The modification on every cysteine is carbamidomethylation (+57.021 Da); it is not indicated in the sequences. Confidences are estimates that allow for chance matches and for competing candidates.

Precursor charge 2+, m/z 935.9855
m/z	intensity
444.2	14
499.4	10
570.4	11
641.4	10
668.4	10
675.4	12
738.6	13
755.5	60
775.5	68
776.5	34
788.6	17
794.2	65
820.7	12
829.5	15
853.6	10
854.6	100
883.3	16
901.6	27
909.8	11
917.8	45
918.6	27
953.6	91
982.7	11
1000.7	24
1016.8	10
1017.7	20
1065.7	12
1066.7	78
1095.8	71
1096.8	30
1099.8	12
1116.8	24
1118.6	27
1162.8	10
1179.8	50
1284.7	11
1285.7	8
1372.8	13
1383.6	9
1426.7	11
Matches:
- LADDNYLLVVNAANTEK[+8.0142]: 0.99
Modified residues: a heavy SILAC label on K17
Calculated mass: 1869.9564 Da
Mass error: +0.0 ppm
Intensity explained: 55%
Order taken from the database: L1-Y6, N14-K17
What each peak is: 499.4 (y4), 570.4 (y5), 641.4 (y6), 675.4 (b6-NH3), 755.5 (y7), 788.6 (b7-NH3), 854.6 (y8), 901.6 (b8-NH3), 918.6 (b8), 953.6 (y9), 1000.7 (b9-NH3), 1017.7 (b9), 1066.7 (y10), 1099.8 (b10-NH3), 1116.8 (b10), 1162.8 (y11-NH3), 1179.8 (y11), 1284.7 (b12-NH3), 1285.7 (b12-NH3 M+1), 1372.8 (b13)

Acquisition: Biological source: Staphylococcus aureus subsp. aureus str. Newman. Sample conditions: strain: Newman; material: cells; medium: chemically defined medium without methionine; treatment: methionine addition after methionine deprivation; dose: 10 mM methionine. The digestion used trypsin. The fragment scans are low resolution (about ±0.5 m/z).